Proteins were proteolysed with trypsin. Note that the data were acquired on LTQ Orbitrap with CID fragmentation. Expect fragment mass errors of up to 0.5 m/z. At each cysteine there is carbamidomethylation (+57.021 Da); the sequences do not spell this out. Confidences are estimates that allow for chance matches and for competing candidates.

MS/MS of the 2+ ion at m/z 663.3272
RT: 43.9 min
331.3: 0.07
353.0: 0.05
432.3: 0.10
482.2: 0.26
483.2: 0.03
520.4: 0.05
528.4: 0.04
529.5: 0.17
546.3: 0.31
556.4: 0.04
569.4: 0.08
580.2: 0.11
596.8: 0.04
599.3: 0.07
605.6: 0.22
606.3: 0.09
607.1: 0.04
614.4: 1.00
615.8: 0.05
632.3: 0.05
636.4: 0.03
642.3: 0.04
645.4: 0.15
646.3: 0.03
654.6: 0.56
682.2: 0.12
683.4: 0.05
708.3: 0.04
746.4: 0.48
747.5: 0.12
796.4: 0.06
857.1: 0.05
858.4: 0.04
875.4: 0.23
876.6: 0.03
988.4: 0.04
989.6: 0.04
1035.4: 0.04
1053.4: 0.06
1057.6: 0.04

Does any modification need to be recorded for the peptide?
Yes. To be listed: phosphorylation on S3.

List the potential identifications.
LGS(ph)LESLNTGVR, very high

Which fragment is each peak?
331.3 y3, 432.3 y4, 546.3 y5, 746.4 y7, 875.4 y8, 580.2 b5, 642.3 y6-17, 858.4 y8-17, 1057.6 y10-98, 529.5 y10-98^2, 482.2 b5-98, 796.4 b8-98, 1035.4 b10-17, 1053.4 b11-98, 614.4 parent-98^2, 654.6 parent-18^2, 483.2 b5-98 13C, 747.5 y7 13C, 876.6 y8 13C

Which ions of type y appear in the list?
y3, y4, y5, y7 and y8.

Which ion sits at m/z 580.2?
Ion: b5. m/z: 580.2. Corresponds to the first 5 residues (LGSLE), charge 1+.